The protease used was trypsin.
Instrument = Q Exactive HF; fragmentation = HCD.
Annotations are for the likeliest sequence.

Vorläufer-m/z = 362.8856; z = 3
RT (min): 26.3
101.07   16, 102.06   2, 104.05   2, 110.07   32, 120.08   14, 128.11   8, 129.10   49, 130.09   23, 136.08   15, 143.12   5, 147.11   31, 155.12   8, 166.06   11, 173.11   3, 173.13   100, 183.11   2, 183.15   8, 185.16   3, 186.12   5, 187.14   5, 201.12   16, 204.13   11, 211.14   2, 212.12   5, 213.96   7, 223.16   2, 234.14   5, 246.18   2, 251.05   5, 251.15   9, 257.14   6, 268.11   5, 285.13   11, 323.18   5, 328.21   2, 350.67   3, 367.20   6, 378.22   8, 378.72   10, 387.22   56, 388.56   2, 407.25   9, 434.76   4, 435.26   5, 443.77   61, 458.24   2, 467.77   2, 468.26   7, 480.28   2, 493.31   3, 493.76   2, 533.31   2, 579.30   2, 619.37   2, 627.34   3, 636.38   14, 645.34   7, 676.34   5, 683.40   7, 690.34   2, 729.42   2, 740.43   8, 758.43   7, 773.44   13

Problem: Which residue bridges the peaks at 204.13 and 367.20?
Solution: The spacing of 163.07 matches tyrosine (Y), whose residue mass is 163.06.

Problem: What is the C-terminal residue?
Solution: K = lysine.

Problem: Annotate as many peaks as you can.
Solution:
  173.13 a2
  443.77 y7++
  387.22 y6++
  129.10 y1-H2O
  110.07 H immonium
  147.11 y1
  130.09 y1-NH3
  201.12 b2
  136.08 Y immonium
  636.38 y5
  773.44 y6
  204.13 y2
  378.72 y6-NH3++
  251.15 int LH
  407.25 int LHR
  367.20 y3
  435.26 y7-NH3++
  186.12 y2-H2O
  480.28 y4
  183.11 b2-H2O
  223.16 int LH-CO

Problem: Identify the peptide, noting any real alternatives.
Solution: TVLHRIYGK
Probability: 99%

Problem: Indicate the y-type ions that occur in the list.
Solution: y1, y2, y3, y4, y5, y6 and y7.

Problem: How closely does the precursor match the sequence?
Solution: The calculated m/z comes out at 362.8855, for an error of +0.4 ppm.

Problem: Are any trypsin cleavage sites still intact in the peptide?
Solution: 1 in total, after R5.